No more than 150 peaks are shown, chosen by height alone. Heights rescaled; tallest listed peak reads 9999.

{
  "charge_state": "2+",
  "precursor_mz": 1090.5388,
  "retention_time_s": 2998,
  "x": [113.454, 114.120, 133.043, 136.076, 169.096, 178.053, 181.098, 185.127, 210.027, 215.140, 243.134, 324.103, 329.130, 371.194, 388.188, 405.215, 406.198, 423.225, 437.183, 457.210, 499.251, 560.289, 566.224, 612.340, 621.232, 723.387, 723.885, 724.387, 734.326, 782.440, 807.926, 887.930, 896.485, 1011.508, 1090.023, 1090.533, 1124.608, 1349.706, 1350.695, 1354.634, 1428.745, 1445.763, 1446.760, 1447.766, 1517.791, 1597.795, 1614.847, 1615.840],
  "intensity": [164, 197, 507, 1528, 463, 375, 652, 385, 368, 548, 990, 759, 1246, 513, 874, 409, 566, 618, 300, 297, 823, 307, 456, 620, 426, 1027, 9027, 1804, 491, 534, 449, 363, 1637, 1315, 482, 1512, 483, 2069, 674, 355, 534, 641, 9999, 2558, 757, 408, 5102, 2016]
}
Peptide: EIYC(+57.02)PAPPQIDNGIIQGER(+10.01)
Probability: 0.99
Mods: carbamidomethylation on C4 and a heavy SILAC label on R19
Elemental formula: C88[13C]6H148N22[15N]4O31S
Calculated monoisotopic mass: 2179.0607 Da
Error: +1.1 ppm
Share of listed intensity explained: 87%
Bonds covered: 14 of 18
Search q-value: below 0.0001
Observed mass: 2179.063 Da
Annotation:
1446.760	y13+
723.885	y13++
1614.847	y15+
1447.766	y13+ M+1
1349.706	y12+
1615.840	y15+ M+1
724.387	y13++ M+1
896.485	y8+
136.076	imm(Y)
1090.533	precursor++
1011.508	y9+
329.130	internal-C(+57.02)PA
243.134	b2+
388.188	b3-H2O+
499.251	y4+
324.103	internal-YC(+57.02)
1517.791	y14+
612.340	y5+
406.198	b3+
215.140	a2+
782.440	y7+
1428.745	y13-H2O+
371.194	y3+
133.043	imm(C(cam))
734.326	b6+
1124.608	y10+
169.096	internal-PA
566.224	b4+
807.926	y15++
185.127	y1+
437.183	internal-IYC(+57.02)

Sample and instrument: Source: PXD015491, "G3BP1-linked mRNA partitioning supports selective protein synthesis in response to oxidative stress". In terms of species, the sample is from Homo sapiens. Experimental condition: strain: PC-3; material: cells; extract: streptavidin pull-down of APEX-biotinylated proteins; silac mix: light empty-vector APEX control and heavy APEX-G3BP1. Digestion was done with trypsin. How were the spectra acquired? On Orbitrap Fusion Lumos, using HCD.